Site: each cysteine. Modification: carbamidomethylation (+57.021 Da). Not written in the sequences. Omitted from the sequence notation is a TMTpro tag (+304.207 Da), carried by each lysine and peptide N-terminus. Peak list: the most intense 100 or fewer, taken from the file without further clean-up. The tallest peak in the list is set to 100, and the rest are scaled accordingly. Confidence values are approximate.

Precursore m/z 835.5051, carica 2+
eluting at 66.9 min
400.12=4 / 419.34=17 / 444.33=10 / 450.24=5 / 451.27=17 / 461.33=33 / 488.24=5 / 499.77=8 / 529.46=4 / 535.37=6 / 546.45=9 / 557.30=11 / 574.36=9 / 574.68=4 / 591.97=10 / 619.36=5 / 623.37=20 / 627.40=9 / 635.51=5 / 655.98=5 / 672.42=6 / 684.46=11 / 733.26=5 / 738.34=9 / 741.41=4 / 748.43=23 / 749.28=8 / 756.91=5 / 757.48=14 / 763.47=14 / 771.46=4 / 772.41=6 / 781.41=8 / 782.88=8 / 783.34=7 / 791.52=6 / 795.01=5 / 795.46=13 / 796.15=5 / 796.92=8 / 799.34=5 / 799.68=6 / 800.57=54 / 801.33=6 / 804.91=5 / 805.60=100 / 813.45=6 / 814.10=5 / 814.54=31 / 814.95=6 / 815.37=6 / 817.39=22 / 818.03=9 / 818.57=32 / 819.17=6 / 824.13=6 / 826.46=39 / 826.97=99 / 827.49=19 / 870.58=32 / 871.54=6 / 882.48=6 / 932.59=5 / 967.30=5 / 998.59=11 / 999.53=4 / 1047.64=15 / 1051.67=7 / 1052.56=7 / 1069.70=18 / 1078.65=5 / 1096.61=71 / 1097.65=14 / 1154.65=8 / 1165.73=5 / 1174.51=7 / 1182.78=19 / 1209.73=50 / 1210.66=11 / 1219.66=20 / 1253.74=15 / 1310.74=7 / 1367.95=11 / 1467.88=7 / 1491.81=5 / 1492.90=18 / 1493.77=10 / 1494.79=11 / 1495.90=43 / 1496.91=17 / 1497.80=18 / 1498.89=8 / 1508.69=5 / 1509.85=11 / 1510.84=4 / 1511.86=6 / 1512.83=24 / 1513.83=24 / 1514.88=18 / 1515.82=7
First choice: RIPEVVAIAGGQR
Est. probability: 99%
Precursor error: -0.2 ppm
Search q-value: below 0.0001
Peak labels:
* 400.12 = y4-NH3
* 461.33 = b1
* 488.24 = y5
* 546.45 = a2
* 557.30 = b2-NH3
* 574.36 = b2
* 591.97 = b8++
* 627.40 = b9++
* 672.42 = y7
* 684.46 = b11++
* 748.43 = b12++
* 771.46 = y8
* 800.57 = b4
* 826.97 = prec-H2O++
* 870.58 = y9
* 882.48 = b5-NH3
* 998.59 = b6
* 1051.67 = b7-H2O
* 1069.70 = b7
* 1078.65 = y11-H2O
* 1096.61 = y11
* 1097.65 = y11 13C
* 1165.73 = b8-NH3
* 1182.78 = b8
* 1209.73 = y12
* 1210.66 = y12 13C
* 1253.74 = b9
* 1310.74 = b10
* 1367.95 = b11
* 1467.88 = a12
* 1495.90 = b12
* 1496.91 = b12 13C

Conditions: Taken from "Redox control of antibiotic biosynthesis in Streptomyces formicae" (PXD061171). Organism: Streptomyces formicae. Experimental condition: material: whole-cell biomass; medium: SFM agar; time: 5 days growth. The protease here was trypsin. Precursors were fragmented using CID; instrument: Orbitrap Eclipse. Fragment m/z values are accurate only to about 0.5.